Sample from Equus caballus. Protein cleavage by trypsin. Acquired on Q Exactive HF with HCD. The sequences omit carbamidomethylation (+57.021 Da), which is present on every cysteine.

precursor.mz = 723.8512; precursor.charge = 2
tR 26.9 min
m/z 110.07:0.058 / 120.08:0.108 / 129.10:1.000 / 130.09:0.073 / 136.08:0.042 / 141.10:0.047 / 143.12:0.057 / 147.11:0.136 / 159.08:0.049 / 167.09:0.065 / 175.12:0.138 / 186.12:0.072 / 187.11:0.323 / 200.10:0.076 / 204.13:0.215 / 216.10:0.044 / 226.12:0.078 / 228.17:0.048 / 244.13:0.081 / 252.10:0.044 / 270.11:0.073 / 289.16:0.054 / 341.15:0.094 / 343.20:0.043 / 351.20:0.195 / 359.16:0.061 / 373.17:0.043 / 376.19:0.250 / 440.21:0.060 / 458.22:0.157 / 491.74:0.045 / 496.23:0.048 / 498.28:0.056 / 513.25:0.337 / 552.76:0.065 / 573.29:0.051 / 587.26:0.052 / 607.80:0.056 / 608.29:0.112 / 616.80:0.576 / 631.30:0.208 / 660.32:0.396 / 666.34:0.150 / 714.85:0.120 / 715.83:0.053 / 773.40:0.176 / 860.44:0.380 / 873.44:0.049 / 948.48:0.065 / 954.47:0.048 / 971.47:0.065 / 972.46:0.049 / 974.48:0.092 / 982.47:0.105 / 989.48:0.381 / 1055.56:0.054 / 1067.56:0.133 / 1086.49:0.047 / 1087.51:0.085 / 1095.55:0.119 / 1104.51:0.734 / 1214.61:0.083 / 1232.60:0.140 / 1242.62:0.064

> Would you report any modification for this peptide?
No, none.

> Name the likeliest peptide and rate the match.
DVKDESLFHSNR [0.99]

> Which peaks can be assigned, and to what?
1104.51 y9, 616.80 y10(2+), 660.32 y5, 989.48 y8, 860.44 y7, 513.25 y4, 187.11 a2, 376.19 y3, 773.40 y6, 458.22 b4, 666.34 y11(2+), 1232.60 y10, 175.12 y1, 714.85 p-H2O(2+), 608.29 y10-NH3(2+), 120.08 immonium F, 244.13 KD internal, 971.47 y8-H2O, 552.76 y9(2+), 440.21 b4-H2O, 110.07 immonium H, 607.80 y10-H2O(2+), 289.16 y2, 587.26 b5, 972.46 y8-NH3, 496.23 y4-NH3, 228.17 VK internal, 1086.49 y9-H2O, 343.20 b3, 373.17 KDE internal

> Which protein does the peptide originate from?
Epithelial cell adhesion molecule (EPCAM, F6R6Z6), residues 216 to 227.

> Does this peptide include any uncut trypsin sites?
After K3; 1 in total.